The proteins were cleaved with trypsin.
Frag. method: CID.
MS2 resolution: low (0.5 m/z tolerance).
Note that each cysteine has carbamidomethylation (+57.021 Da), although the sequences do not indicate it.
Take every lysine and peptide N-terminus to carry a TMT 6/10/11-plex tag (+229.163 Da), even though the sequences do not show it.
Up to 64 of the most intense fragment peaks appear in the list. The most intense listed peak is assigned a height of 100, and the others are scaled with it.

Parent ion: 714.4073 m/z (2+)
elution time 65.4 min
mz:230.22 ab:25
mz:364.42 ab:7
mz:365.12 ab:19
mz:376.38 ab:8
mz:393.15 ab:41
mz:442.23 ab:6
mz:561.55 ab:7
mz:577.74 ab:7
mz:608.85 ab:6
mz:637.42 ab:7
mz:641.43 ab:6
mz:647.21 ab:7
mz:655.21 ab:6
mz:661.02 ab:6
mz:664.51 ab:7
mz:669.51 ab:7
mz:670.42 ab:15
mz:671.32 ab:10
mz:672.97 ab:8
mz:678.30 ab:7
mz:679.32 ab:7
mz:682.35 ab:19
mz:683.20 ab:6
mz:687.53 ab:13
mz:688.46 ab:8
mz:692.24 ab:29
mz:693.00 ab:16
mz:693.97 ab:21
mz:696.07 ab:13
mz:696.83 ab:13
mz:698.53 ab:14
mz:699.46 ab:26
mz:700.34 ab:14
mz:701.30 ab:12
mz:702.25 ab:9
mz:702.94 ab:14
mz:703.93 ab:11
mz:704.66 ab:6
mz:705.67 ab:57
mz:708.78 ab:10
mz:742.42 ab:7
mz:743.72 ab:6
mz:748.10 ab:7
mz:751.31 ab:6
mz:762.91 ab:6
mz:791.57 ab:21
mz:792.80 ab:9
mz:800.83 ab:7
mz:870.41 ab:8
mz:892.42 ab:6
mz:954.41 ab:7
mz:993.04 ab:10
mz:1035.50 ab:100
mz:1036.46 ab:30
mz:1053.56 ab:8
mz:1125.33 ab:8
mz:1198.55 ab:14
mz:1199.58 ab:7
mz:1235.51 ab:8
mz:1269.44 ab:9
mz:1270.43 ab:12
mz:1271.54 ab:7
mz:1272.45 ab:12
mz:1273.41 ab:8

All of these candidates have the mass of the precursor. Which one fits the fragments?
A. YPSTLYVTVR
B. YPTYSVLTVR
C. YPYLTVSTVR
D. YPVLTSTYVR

Result: A, YPSTLYVTVR. Count the b and y ions that match: 8 for A, 3 for B, 4 for C and 3 for D.

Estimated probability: 95%
Fragment matches: 637.42 is y5; 1035.50 is y9; 393.15 is b1; 678.30 is b4; 791.57 is b5; 954.41 is b6; 1053.56 is b7; 1235.51 is b9-H2O; 365.12 is a1; 705.67 is p-H2O(2+); 1036.46 is y9 13C